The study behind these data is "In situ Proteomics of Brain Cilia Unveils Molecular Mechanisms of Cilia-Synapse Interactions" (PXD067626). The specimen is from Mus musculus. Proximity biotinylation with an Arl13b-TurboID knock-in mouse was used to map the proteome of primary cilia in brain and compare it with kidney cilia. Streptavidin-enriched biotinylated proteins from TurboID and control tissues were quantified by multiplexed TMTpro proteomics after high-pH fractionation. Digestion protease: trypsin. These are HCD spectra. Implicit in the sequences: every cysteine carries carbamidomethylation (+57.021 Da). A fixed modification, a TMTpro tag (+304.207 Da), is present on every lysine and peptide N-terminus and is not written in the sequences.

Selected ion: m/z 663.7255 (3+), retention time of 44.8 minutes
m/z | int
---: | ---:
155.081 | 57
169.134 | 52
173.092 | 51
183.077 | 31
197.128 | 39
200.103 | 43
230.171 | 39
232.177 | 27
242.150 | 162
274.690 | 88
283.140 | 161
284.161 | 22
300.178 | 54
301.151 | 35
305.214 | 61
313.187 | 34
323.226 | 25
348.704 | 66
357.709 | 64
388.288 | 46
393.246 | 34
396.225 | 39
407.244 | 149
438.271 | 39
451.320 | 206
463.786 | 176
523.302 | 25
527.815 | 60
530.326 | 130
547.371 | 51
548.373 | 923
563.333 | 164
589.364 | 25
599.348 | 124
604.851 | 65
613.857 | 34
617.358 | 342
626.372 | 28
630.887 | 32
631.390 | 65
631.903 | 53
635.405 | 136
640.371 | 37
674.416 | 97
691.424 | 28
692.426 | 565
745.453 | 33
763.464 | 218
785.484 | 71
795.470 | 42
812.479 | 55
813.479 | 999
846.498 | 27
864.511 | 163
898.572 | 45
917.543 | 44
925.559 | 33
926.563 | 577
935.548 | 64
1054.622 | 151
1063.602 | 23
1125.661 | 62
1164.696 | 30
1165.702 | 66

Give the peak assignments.
813.48: b5+ | 548.37: y2+ | 926.56: b6+ | 692.43: y4+ | 617.36: b3+ | 763.46: y5+ | 451.32: y1+ | 864.51: y6+ | 242.15: internal IQ | 283.14: internal QAT-H2O | 1054.62: b7+ | 635.41: y3+ | 530.33: b2+ | 599.35: b3-H2O+ | 674.42: y4-H2O+ | 274.69: y2++ | 785.48: a5+ | 935.55: y7+ | 1125.66: b8+ | 305.21: tag ion | 155.08: internal AT-H2O | 169.13: internal PV-CO | 173.09: internal AT | 898.57: a6+ | 917.54: y7-H2O+ | 200.10: internal QA | 795.47: b5-H2O+ | 197.13: internal PV | 438.27: internal PVIQ | 301.15: internal QAT | 313.19: internal IQA | 745.45: y5-H2O+ | 846.50: y6-H2O+ | 523.30: y8-H2O++ | 589.36: a3+ | 1063.60: y8+ | 284.16: internal SPV

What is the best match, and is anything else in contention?
PQSPVIQATAGSPK
Match probability: 99%

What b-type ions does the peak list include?
b2, b3, b5, b6, b7 and b8.

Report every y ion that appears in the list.
y1, y2, y3, y4, y5, y6, y7 and y8.

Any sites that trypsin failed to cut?
Zero.

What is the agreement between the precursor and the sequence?
The calculated m/z equals 663.7257; accordingly, the error equals -0.3 ppm.